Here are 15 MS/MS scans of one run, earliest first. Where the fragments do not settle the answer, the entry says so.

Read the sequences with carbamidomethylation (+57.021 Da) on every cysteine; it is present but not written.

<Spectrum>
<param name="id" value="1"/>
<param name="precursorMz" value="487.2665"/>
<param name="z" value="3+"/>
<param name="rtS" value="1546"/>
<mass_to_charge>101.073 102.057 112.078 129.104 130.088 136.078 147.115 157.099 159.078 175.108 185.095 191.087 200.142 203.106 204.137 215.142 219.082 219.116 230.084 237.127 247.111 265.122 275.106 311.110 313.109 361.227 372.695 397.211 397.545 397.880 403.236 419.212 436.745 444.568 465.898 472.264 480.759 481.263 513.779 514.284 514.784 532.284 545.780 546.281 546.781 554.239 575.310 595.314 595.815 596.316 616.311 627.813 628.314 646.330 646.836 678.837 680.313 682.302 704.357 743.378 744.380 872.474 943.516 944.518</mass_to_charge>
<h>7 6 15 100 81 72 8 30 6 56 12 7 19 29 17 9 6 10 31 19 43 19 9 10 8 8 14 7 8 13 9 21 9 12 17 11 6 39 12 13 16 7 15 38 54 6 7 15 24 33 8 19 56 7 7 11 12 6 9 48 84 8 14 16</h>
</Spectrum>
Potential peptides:
- ELKEAGKEEIEGK (toss-up, 45%)
- TGTGSLAASPNNIAGK picked at isotope +1 (long shot, 5%)
Annotated peaks for the leading candidate: 129.10 is y1-H2O, 130.09 is y1-NH3, 481.26 is precursor-H2O+++, 204.14 is y2, 215.14 is a2, 704.36 is y6, 147.12 is y1, 575.31 is y5, 102.06 is a1, 480.76 is y9++

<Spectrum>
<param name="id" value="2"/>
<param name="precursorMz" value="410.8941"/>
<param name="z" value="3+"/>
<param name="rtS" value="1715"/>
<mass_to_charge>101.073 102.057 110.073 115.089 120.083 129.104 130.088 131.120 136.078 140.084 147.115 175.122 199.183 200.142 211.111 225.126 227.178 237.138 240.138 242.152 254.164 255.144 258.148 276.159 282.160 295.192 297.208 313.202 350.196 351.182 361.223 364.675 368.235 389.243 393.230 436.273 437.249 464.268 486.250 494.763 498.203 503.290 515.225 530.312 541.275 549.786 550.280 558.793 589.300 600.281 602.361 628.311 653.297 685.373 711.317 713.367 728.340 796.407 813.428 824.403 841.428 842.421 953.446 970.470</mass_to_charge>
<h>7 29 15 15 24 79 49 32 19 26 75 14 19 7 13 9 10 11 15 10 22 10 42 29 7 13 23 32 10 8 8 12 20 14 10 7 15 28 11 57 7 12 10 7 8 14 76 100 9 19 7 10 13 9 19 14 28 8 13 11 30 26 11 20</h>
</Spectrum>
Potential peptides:
- LQDRDVNIEK picked at isotope +1 (near certain, 99%)
Modifications: none
Bond coverage: 8 of 9
Organism: Carnobacterium maltaromaticum
Annotated peaks: 558.79 is y9++, 129.10 is y1-H2O, 550.28 is y9-NH3++, 147.12 is y1, 494.76 is y8++, 130.09 is y1-NH3, 258.15 is y2-H2O, 841.43 is b7, 276.16 is y2, 102.06 is immonium E, 437.25 is y7++, 389.24 is y3, 549.79 is y9-H2O++, 813.43 is a7, 503.29 is y4, 486.25 is y8-NH3++, 824.40 is b7-NH3, 628.31 is b5, 515.23 is int. QDRD, 242.15 is b2, 225.13 is b2-NH3, 602.36 is y5, 101.07 is immonium Q

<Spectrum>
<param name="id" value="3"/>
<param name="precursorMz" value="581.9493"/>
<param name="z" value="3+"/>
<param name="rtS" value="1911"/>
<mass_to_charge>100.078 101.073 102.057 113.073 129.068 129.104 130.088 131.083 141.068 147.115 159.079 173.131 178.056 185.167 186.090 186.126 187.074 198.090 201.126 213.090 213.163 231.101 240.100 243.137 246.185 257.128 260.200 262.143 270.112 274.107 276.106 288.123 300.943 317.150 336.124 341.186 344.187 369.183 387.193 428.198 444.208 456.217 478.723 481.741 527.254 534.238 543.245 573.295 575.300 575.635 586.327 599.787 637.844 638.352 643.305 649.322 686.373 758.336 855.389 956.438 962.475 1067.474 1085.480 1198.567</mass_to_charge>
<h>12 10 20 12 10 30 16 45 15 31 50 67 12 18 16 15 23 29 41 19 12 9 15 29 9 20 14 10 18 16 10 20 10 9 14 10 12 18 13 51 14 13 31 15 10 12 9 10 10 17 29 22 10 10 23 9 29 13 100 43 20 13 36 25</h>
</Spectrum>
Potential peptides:
- ASGETVIETPDAQCHK picked at isotope +1 (near certain, 99%)
Modifications: only the fixed ones
Bond coverage: 10 of 15
Organism: Carnobacterium maltaromaticum
Annotated peaks: 855.39 is y7, 173.13 is int. TV-CO, 428.20 is y7++, 159.08 is b2, 131.08 is a2, 956.44 is y8, 201.13 is int. TV, 1085.48 is y9, 478.72 is y8++, 147.12 is y1, 129.10 is y1-H2O, 243.14 is int. IE, 198.09 is b3-H2O, 1198.57 is y10, 643.31 is y5, 187.07 is int. GE, 599.79 is y10++, 288.12 is int. GET, 102.06 is immonium E, 213.09 is int. PD, 185.17 is int. VI-CO, 270.11 is int. GET-H2O, 130.09 is y1-NH3, 274.11 is int. SGE, 141.07 is b2-H2O, 444.21 is y3, 758.34 is y6, 1067.47 is y9-H2O, 387.19 is int. GETV, 344.19 is int. IET, 213.16 is int. VI, 534.24 is y9-H2O++, 527.25 is b6-H2O, 101.07 is immonium Q, 649.32 is y11++, 231.10 is int. ET, 543.25 is y9++

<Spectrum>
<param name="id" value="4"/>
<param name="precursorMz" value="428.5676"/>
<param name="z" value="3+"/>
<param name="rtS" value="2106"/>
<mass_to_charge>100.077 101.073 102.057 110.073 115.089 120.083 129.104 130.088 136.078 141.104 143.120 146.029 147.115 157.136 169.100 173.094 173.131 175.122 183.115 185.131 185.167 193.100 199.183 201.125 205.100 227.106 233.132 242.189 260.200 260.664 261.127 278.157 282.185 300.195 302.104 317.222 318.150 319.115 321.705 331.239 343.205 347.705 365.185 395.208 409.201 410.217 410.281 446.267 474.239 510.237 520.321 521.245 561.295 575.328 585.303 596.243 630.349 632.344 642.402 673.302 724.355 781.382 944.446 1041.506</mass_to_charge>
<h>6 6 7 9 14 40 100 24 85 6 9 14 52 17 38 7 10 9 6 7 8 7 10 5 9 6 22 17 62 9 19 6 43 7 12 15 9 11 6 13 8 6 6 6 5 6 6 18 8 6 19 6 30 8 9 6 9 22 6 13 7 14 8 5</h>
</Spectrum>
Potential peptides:
- LKPYGYDEGIK picked at isotope +1 (near certain, 99%)
Modifications: none
Bond coverage: 10 of 10
Organism: Carnobacterium maltaromaticum
Annotated peaks: 129.10 is y1-H2O, 136.08 is immonium Y, 260.20 is y2, 147.12 is y1, 561.30 is y5, 130.09 is y1-NH3, 446.27 is y4, 242.19 is b2, 317.22 is y3, 781.38 is y7, 302.10 is int. DEG, 585.30 is y10++, 318.15 is int. PYG, 944.45 is y8, 724.36 is y6, 102.06 is immonium E, 300.20 is y3-NH3, 596.24 is int. PYGYD, 1041.51 is y9

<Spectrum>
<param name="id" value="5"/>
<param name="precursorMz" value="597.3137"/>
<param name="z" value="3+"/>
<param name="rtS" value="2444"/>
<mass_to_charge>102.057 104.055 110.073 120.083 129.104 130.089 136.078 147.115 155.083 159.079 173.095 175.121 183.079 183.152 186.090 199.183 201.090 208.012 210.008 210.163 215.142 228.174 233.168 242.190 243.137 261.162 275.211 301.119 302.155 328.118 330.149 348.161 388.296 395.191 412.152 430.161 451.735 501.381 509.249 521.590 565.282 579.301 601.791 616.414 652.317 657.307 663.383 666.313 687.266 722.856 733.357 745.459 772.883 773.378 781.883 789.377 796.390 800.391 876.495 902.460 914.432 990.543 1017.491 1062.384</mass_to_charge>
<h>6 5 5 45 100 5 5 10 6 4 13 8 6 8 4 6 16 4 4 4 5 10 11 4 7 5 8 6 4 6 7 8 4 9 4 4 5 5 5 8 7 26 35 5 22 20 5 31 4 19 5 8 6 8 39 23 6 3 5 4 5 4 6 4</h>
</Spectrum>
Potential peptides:
- KVPN(deam)DSSANMEDILKK (very likely, 90%)
Modifications: deamidation on N4
Bond coverage: 10 of 15
Organism: Carnobacterium maltaromaticum
Annotated peaks: 129.10 is y1-H2O, 781.88 is y14++, 228.17 is b2, 147.12 is y1, 521.59 is y14+++, 773.38 is y14-NH3++, 275.21 is y2, 745.46 is y6, 102.06 is immonium E, 772.88 is y14-H2O++, 104.06 is immonium M, 616.41 is y5, 501.38 is y4, 876.50 is y7, 130.09 is y1-NH3, 914.43 is b9, 733.36 is y13++, 388.30 is y3, 990.54 is y8, 210.16 is b2-H2O, 800.39 is b8

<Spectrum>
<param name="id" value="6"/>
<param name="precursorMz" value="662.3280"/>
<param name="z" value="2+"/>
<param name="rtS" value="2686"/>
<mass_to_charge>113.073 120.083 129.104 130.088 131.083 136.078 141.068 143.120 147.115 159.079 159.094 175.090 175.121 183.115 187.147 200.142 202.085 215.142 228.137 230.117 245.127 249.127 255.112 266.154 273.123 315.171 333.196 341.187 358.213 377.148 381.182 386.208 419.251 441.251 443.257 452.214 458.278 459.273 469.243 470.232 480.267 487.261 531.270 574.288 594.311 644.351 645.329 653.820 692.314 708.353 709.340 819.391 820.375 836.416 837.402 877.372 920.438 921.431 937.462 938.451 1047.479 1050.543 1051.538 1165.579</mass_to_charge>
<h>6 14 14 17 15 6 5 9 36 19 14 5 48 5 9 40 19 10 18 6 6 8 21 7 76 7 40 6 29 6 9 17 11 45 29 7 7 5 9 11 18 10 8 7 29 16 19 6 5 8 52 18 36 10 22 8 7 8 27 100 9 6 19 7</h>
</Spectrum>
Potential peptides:
- ASNLTQN(deam)NFWK (very likely, 95%)
Modifications: deamidation on N7
Bond coverage: 9 of 10
Organism: Carnobacterium maltaromaticum
Annotated peaks: 938.45 is y7, 273.12 is b3, 709.34 is y5, 200.14 is int. NL-CO, 333.20 is y2, 820.38 is y6-NH3, 147.12 is y1, 358.21 is a4, 594.31 is y4, 837.40 is y6, 255.11 is b3-H2O, 1051.54 is y8, 159.08 is b2, 202.09 is int. SN, 480.27 is y3, 228.14 is int. NL, 130.09 is y1-NH3, 386.21 is b4, 131.08 is a2, 159.09 is immonium W, 129.10 is y1-H2O, 120.08 is immonium F, 470.23 is b5-NH3, 215.14 is int. LT, 487.26 is b5, 187.15 is int. LT-CO, 469.24 is b5-H2O, 921.43 is y7-NH3, 315.17 is int. SNL, 1165.58 is y9, 574.29 is y9-H2O++, 920.44 is y7-H2O, 230.12 is int. TQ, 653.82 is precursor-NH3++, 377.15 is int. N(deam)NF, 245.13 is a3, 141.07 is b2-H2O, 692.31 is y5-NH3

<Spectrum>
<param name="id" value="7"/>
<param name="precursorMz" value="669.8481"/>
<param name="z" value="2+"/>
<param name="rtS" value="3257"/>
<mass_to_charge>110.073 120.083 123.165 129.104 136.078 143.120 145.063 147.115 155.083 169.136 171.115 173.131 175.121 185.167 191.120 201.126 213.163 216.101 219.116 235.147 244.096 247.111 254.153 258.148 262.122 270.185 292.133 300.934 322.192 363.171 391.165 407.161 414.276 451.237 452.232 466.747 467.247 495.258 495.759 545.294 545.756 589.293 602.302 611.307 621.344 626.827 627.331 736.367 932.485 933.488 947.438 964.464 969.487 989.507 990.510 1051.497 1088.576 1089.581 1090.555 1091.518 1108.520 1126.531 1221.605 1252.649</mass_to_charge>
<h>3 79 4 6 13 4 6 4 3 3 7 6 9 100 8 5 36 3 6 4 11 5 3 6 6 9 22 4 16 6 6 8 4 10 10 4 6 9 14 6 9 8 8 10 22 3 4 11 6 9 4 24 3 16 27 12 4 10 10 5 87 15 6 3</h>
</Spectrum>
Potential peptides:
- VLGSM(ox)VDGIEFR (likely, 75%)
Annotated peaks: 185.17 is a2, 1108.52 is y10-H2O, 120.08 is immonium F, 213.16 is b2, 964.46 is y8-H2O, 621.34 is y5, 322.19 is y2, 1126.53 is y10, 1051.50 is y9-H2O, 736.37 is y6, 451.24 is y3, 611.31 is y11-H2O++, 270.19 is b3, 175.12 is y1, 171.12 is int. LG, 145.06 is int. GS, 258.15 is int. LGS, 1221.61 is y11-H2O, 143.12 is int. LG-CO

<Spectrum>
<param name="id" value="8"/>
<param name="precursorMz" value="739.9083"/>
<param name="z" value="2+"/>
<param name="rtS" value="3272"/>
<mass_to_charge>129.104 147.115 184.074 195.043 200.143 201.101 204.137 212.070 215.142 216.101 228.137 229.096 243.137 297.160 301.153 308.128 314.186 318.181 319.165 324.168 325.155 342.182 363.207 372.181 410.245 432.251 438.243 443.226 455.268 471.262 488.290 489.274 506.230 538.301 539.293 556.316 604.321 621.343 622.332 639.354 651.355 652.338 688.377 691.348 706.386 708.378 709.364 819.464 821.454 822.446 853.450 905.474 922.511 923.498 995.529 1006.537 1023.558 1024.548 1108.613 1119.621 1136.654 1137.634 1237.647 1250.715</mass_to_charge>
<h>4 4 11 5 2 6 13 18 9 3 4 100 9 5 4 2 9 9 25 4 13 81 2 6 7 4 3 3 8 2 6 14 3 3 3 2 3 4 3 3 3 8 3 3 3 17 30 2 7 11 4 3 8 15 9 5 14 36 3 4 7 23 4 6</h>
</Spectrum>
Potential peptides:
- NNLLTTIGYGIN(deam)GK (very likely, 95%)
Modifications: deamidation on N12
Bond coverage: 12 of 13
Organism: Carnobacterium maltaromaticum
Annotated peaks: 229.10 is b2, 342.18 is b3, 1024.55 is y10, 709.36 is y7, 319.17 is y3, 1137.63 is y11, 212.07 is b2-NH3, 923.50 is y9, 489.27 is y5, 204.14 is y2, 325.16 is b3-NH3, 822.45 is y8, 215.14 is int. LT, 314.19 is a3, 455.27 is b4, 652.34 is y6, 1250.72 is y12, 201.10 is a2, 1006.54 is y10-H2O, 432.25 is y4, 1119.62 is y11-H2O, 129.10 is y1-H2O, 324.17 is b3-H2O, 147.12 is y1, 228.14 is int. NL, 301.15 is y3-H2O, 539.29 is b5-NH3, 438.24 is b4-NH3, 538.30 is b5-H2O, 639.35 is b6-H2O, 556.32 is b5, 200.14 is int. NL-CO

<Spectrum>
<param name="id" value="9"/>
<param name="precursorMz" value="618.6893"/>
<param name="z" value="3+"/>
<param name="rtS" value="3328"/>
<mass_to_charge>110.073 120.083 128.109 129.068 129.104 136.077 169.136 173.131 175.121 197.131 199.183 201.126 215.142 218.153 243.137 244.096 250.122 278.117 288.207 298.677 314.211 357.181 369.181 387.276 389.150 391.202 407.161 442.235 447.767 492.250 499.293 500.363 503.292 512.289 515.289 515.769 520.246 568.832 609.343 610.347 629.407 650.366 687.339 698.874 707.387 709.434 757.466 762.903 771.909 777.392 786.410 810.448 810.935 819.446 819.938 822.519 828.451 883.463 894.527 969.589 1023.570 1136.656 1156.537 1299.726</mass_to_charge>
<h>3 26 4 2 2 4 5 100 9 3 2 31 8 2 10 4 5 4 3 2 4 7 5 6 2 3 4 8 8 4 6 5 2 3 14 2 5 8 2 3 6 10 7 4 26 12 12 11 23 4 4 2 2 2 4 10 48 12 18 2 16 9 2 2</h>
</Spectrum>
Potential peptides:
- KAEGIPIIFPVGDPAEAK picked at isotope +2 (near certain, 99%)
Modifications: none
Bond coverage: 9 of 17
Organism: Carnobacterium maltaromaticum
Annotated peaks: 201.13 is y2-NH3, 120.08 is immonium F, 515.29 is y5, 883.46 is y9, 709.43 is b7, 822.52 is b8, 442.24 is y9++, 687.34 is y7, 499.29 is b5, 369.18 is b4-NH3, 786.41 is y8, 969.59 is b9, 218.15 is y2, 129.10 is y1-H2O, 515.77 is y10++, 298.68 is b6++

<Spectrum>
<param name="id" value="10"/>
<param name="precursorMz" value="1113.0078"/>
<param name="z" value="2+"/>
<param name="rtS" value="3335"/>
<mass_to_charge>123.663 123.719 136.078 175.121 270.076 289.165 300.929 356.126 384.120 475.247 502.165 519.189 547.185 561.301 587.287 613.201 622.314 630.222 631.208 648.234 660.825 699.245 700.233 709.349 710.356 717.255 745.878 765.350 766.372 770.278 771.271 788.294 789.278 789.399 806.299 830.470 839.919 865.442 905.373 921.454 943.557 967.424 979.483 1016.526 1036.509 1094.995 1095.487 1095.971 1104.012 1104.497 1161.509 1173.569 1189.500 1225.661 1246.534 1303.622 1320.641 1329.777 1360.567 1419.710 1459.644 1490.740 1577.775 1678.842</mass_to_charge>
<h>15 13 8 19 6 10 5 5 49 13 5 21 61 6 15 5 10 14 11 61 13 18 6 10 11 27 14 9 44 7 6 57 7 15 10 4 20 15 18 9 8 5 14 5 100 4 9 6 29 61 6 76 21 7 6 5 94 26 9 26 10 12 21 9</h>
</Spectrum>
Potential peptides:
- DN(-nh3)GNYTSAVFHGNVGSFWNR (toss-up, 55%)
- DNGN(-nh3)YTSAVFHGNVGSFWNR (long shot, 15%)
Annotated peaks for the leading candidate: 1036.51 is y9, 1320.64 is y11, 1173.57 is y10, 547.19 is b5, 1104.50 is precursor-NH3++, 648.23 is b6, 788.29 is b8-H2O, 384.12 is b4, 766.37 is y6, 1104.01 is precursor-H2O++, 717.26 is b7-H2O, 1419.71 is y12, 519.19 is a5, 1189.50 is b11, 1577.78 is y14, 839.92 is y15++, 175.12 is y1, 905.37 is b9, 789.40 is y14++, 865.44 is y7, 587.29 is y10++, 745.88 is y13++, 979.48 is y8, 630.22 is b6-H2O, 660.83 is y11++, 475.25 is y3, 1490.74 is y13, 710.36 is y12++, 631.21 is b6-NH3, 289.17 is y2, 709.35 is y5, 1459.64 is b14, 806.30 is b8, 622.31 is y4, 1360.57 is b13, 1678.84 is y15, 921.45 is y16++, 136.08 is immonium Y, 789.28 is b8-NH3, 270.08 is b3, 1161.51 is a11, 1246.53 is b12, 1303.62 is y11-NH3, 356.13 is a4

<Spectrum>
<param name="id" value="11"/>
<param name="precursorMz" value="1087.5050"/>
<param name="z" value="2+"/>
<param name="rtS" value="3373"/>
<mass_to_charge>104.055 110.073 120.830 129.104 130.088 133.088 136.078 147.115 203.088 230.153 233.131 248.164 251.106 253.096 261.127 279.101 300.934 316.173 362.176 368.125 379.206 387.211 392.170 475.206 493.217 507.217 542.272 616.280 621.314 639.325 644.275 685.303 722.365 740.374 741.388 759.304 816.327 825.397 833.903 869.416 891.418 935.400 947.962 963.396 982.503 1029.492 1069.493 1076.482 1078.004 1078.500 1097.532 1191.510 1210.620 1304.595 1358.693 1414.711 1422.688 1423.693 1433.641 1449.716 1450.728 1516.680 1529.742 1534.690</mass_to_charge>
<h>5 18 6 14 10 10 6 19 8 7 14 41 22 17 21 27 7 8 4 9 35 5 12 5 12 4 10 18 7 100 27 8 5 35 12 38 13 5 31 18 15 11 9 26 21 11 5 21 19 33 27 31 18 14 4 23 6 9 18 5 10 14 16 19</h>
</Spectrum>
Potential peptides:
- DYLDHDGFIDIETPYMTK picked at isotope +1 (near certain, 99%)
Modifications: none
Bond coverage: 17 of 17
Organism: Carnobacterium maltaromaticum
Annotated peaks: 639.33 is y5, 248.16 is y2, 759.30 is b6, 379.21 is y3, 740.37 is y6, 1078.50 is precursor-NH3++, 1191.51 is b10, 833.90 is y14++, 1097.53 is y9, 279.10 is b2, 644.28 is b5, 963.40 is b8, 1414.71 is y12, 251.11 is a2, 982.50 is y8, 1076.48 is b9, 261.13 is int. PY, 1534.69 is b13, 147.12 is y1, 1078.00 is precursor-H2O++, 110.07 is immonium H, 1433.64 is b12, 1210.62 is y10, 616.28 is a5, 869.42 is y7, 253.10 is int. DH, 1529.74 is y13, 891.42 is y15++, 129.10 is y1-H2O, 233.13 is int. PY-CO, 1516.68 is b13-H2O, 1304.60 is b11, 816.33 is b7, 392.17 is int. PYM, 493.22 is int. TPYM, 935.40 is a8, 1029.49 is y17++, 130.09 is y1-NH3, 542.27 is y4, 368.13 is int. DHD, 947.96 is y16++, 230.15 is y2-H2O, 621.31 is y5-H2O, 136.08 is immonium Y, 825.40 is y14-NH3++, 722.37 is y6-H2O, 104.06 is immonium M, 507.22 is b4, 362.18 is y3-NH3

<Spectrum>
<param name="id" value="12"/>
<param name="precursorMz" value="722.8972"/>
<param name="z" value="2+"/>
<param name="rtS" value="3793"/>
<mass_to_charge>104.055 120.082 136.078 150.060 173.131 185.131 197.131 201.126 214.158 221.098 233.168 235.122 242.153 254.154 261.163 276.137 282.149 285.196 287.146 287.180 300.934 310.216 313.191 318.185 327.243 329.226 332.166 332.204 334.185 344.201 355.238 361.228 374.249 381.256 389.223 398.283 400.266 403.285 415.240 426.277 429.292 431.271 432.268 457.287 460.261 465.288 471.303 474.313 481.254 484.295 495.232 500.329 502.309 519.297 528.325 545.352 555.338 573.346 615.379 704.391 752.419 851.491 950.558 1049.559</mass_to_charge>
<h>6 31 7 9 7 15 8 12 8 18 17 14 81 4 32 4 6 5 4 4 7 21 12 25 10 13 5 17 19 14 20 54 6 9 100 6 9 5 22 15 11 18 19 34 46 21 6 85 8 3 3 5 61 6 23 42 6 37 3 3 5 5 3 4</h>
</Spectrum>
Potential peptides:
- SLMYVVMGVPHVL (likely, 70%)
Annotated peaks: 465.29 is y4, 201.13 is b2, 173.13 is a2, 136.08 is immonium Y, 104.06 is immonium M, 752.42 is y7, 332.17 is b3, 851.49 is y8, 950.56 is y9, 495.23 is b4

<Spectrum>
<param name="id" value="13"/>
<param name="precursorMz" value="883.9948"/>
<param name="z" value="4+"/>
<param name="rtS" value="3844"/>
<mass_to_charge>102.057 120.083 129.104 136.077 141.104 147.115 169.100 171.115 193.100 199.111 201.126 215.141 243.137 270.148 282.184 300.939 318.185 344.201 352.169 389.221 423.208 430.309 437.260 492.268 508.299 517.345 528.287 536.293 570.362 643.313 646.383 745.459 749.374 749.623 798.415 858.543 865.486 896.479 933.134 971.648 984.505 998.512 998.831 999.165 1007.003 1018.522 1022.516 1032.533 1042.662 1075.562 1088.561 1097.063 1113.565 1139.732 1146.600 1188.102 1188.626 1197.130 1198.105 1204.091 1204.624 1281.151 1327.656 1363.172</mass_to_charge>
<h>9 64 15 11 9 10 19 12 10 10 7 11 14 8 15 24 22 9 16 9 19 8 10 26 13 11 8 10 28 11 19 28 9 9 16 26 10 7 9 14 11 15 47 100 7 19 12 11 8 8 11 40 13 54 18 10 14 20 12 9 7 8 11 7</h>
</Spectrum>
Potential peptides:
- KEFAIVNLDTLNRFEDGTEVTPALLVESGIIK picked at isotope +1 (very likely, 90%)
Modifications: none
Bond coverage: 12 of 31
Organism: Carnobacterium maltaromaticum
Annotated peaks: 120.08 is immonium F, 1139.73 is y11, 1097.06 is b19++, 570.36 is y11++, 745.46 is y7, 858.54 is y8, 1197.13 is b21++, 646.38 is y6, 1146.60 is b20++, 798.42 is b21+++, 129.10 is y1-H2O, 282.18 is int. PAL, 1188.63 is b21-NH3++, 517.35 is y5, 1088.56 is b19-NH3++, 1032.53 is b18++, 1188.10 is b21-H2O++, 147.12 is y1, 102.06 is immonium E, 430.31 is y4, 1281.15 is b23++, 1042.66 is y10, 270.15 is int. TPA

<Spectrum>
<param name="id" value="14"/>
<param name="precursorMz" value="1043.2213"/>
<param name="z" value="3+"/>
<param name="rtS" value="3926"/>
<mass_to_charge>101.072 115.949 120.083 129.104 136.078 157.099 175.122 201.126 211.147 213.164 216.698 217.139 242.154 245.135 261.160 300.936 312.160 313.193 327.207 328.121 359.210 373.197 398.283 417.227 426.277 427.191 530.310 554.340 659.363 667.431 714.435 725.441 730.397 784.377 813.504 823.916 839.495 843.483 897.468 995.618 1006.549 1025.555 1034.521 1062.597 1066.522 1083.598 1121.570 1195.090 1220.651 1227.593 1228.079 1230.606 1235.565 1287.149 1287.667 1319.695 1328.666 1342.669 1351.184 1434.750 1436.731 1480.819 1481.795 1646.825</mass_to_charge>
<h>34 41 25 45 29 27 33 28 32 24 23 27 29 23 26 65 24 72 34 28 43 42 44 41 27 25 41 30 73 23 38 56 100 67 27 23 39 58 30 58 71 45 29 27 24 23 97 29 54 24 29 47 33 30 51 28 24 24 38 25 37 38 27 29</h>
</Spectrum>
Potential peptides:
- GVVGIQIATRPDCLPDDVVDYLAELNQR picked at isotope +1 (near certain, 99%)
Modifications: only the fixed ones
Bond coverage: 19 of 27
Annotated peaks: 730.40 is y6, 1121.57 is y9, 659.36 is y5, 313.19 is b4, 1006.55 is y8, 995.62 is b10, 843.48 is y7, 1220.65 is y10, 1230.61 is y21++, 129.10 is a2, 398.28 is a5, 530.31 is y4, 417.23 is y3, 1351.18 is y23++, 1480.82 is b14, 101.07 is immonium Q, 175.12 is y1, 211.15 is int. LP, 1287.15 is y22++, 554.34 is b6, 136.08 is immonium Y, 1646.83 is y14, 1195.09 is y20++, 242.15 is int. IQ, 1319.70 is y11, 328.12 is int. PDD, 426.28 is b5, 157.10 is b2, 427.19 is int. PDDV, 1434.75 is y12, 1066.52 is y18++, 1342.67 is y23-NH3++, 667.43 is b7, 823.92 is y14++

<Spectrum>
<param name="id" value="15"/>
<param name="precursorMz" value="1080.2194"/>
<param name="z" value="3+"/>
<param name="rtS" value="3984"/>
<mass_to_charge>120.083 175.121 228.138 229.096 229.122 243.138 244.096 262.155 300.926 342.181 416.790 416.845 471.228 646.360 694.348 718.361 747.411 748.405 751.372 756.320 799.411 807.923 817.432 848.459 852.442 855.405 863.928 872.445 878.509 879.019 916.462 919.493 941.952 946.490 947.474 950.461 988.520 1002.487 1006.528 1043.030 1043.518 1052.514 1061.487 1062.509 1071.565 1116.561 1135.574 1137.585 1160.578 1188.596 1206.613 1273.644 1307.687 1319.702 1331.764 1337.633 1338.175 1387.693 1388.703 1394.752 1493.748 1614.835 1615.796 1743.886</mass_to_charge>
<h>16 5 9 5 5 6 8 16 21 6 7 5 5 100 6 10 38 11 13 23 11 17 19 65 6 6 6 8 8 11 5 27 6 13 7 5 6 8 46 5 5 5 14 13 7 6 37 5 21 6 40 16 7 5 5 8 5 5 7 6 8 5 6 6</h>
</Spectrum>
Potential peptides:
- EVDRFAVEDVLNNLESSLAESATTPSTVSR picked at isotope +2 (near certain, 99%)
Modifications: none
Bond coverage: 21 of 29
Organism: Carnobacterium maltaromaticum
Annotated peaks: 646.36 is y6, 848.46 is y8, 1006.53 is y10, 1206.61 is y12, 747.41 is y7, 1135.57 is y11, 919.49 is y9, 1160.58 is b10, 817.43 is b7, 807.92 is b14++, 1273.64 is b11, 262.16 is y2, 120.08 is immonium F, 1061.49 is b9, 751.37 is b13++, 946.49 is b8, 799.41 is b7-H2O, 718.36 is b6, 228.14 is int. LN, 1493.75 is y15, 872.45 is b15++, 1388.70 is y14-H2O, 863.93 is b15-NH3++, 988.52 is y10-H2O, 342.18 is int. LNN, 1743.89 is b15, 243.14 is int. LE, 694.35 is b12++, 1188.60 is y12-H2O, 175.12 is y1, 1043.03 is b19-NH3++, 1319.70 is y13, 1387.69 is b12, 229.12 is b2, 916.46 is y18-H2O++, 1614.84 is b14, 950.46 is b17-H2O++, 1137.59 is y22-NH3++, 471.23 is int. NNLE, 229.10 is int. NN

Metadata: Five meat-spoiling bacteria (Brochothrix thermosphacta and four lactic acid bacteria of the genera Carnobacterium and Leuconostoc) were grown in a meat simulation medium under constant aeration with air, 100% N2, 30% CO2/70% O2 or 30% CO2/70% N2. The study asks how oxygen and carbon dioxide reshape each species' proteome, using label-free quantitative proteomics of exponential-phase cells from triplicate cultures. Experimental condition: material: bacterial cells; medium: meat simulation medium; time: exponential growth phase. For digestion, trypsin was used. Instrument and fragmentation method: Q Exactive HF-X, HCD.